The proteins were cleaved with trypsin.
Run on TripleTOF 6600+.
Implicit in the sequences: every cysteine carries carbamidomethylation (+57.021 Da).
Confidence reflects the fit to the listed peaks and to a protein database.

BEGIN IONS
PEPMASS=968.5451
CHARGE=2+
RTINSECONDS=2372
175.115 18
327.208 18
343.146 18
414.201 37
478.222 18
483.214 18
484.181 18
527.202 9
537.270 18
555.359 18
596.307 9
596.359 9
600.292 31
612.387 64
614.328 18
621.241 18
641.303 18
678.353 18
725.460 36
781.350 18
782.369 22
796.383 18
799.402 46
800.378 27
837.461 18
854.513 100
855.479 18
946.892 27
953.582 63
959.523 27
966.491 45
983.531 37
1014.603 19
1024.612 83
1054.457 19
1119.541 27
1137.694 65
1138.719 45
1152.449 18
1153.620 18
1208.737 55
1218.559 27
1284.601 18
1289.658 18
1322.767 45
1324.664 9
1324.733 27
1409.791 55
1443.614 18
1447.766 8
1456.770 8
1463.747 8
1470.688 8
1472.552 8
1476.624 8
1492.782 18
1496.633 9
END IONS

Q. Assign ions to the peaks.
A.
- 555.359: y5
- 612.387: y6
- 725.460: y7
- 854.513: y8
- 953.582: y9
- 1024.612: y10
- 1137.694: y11
- 1208.737: y12
- 1322.767: y13
- 1409.791: y14
- 414.201: b5
- 799.402: b9
- 983.531: b11
- 1324.733: b14
- 596.359: y12-NH3(2+)
- 596.307: b7-H2O
- 782.369: b9-NH3
- 966.491: b11-NH3
- 959.523: p-H2O(2+)

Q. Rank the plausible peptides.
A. AGVDALSNALAVELGPLGIR, probability 0.99